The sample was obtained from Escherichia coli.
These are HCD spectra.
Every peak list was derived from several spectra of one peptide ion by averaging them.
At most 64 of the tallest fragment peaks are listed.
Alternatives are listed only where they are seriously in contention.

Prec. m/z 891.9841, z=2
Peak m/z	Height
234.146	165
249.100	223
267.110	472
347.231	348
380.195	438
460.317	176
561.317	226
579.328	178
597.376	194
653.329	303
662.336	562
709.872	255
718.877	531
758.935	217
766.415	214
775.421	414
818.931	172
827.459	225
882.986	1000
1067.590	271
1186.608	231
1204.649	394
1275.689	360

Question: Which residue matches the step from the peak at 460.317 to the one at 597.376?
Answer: The residue mass of histidine (H) is 137.059, which matches the gap of 137.059.

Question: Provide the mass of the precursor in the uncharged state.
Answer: 1781.954 Da, the result of (m/z minus 1.00728) times 2.

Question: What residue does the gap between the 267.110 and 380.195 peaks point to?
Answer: Difference 113.085, in line with leucine or isoleucine (L/I) (residue mass 113.084).

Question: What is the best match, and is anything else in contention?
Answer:
* EHLKAHGGENIHIISK, confident, 99%

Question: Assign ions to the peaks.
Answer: 234.146 (y2), 249.100 (b2-H2O), 267.110 (b2), 347.231 (y3), 380.195 (b3), 460.317 (y4), 561.317 (b5-H2O), 579.328 (b5), 597.376 (y5), 653.329 (b12-H2O^2), 662.336 (b12^2), 709.872 (b13-H2O^2), 718.877 (b13^2), 758.935 (y14^2), 766.415 (b14-H2O^2), 775.421 (b14^2), 818.931 (b15^2), 882.986 (parent-H2O^2), 1067.590 (y10), 1186.608 (b11), 1204.649 (y11), 1275.689 (y12)